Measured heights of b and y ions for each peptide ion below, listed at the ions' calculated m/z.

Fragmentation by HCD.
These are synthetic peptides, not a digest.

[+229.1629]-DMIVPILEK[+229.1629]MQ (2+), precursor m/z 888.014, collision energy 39
147.076 40 y1
345.197 649 b1
476.238 909 b2
589.322 999 b3
635.375 200 y3
688.390 569 b4
749.459 130 b9^2
764.417 110 y4
785.443 40 b5
877.501 160 y5
898.527 80 b6
1011.611 40 b7
1087.638 549 y7
1140.654 50 b8
1186.707 110 y8

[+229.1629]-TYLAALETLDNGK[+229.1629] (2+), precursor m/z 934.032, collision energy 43
331.218 999 b1
376.276 150 y1
433.297 230 y2
494.281 939 b2
547.340 200 y3
607.365 719 b3
662.367 60 y4
678.402 589 b4
749.440 310 b5
775.451 30 y5
862.524 60 b6
876.499 30 y6
991.566 50 b7
1005.541 10 y7
1092.614 10 b8

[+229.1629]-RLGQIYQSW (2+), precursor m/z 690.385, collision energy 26
205.097 160 y1
292.129 410 y2
342.721 40 b4^2
386.271 90 b1
399.263 80 b5^2
420.188 70 y3
480.795 230 b6^2
544.824 999 b7^2
556.377 30 b3
583.251 30 y4
588.340 879 b8^2
684.435 130 b4
797.519 190 b5
960.583 280 b6
1088.641 380 b7
1175.673 150 b8

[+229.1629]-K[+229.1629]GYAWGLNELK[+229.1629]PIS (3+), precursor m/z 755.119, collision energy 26
294.218 30 b1^2
316.187 575 y3
404.260 151 b3^2
439.779 333 b4^2
532.818 393 b5^2
561.329 363 b6^2
617.871 696 b7^2
673.445 393 y4
674.893 393 b8^2
693.403 61 y10^2
739.414 999 b9^2
786.529 303 y5
795.956 424 b10^2
878.550 91 b4
915.571 91 y6
974.585 605 b11^2
1029.614 182 y7
1064.629 30 b5
1121.651 30 b6
1142.698 61 y8
1199.720 91 y9
1385.799 30 y10

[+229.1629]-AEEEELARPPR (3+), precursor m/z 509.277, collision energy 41
175.119 999 y1
185.116 40 y3^2
272.172 120 y2
298.685 40 y5^2
301.207 200 b1
355.227 440 y6^2
369.224 799 y3
419.748 250 y7^2
430.250 390 b2
484.270 170 y8^2
548.791 120 y9^2
559.292 559 b3
613.312 130 y10^2
688.335 609 b4
817.378 500 b5
930.462 70 b6
967.532 60 y8
1001.499 40 b7

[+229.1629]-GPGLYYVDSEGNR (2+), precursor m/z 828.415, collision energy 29
175.119 150 y1
287.192 240 b1
346.183 290 y3
441.266 30 b3
554.350 160 b4
562.258 999 y5
677.285 80 y6
717.413 140 b5
776.353 30 y7
880.477 140 b6
939.417 120 y8
979.545 120 b7
1094.572 829 b8
1102.480 120 y9
1215.564 30 y10
1310.647 180 b10
1369.638 190 y12
1481.711 80 b12

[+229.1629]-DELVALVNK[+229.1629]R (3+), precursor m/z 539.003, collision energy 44
175.119 589 y1
345.197 350 b1
465.308 110 y6^2
474.240 799 b2
514.843 130 y7^2
571.385 220 y8^2
587.324 999 b3
635.906 230 y9^2
686.392 839 b4
745.488 190 y4
757.429 969 b5
870.513 280 b6
929.609 290 y6
1028.678 160 y7

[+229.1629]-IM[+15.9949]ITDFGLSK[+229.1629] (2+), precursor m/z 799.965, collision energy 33
343.254 939 b1
376.276 490 y1
463.308 420 y2
490.290 310 b2
576.392 120 y3
603.374 130 b3
633.413 320 y4
704.421 70 b4
780.482 999 y5
819.448 410 b5
895.509 240 y6
966.517 60 b6
996.556 350 y7
1023.538 50 b7
1109.640 140 y8
1136.622 60 b8
1223.654 50 b9
1256.676 70 y9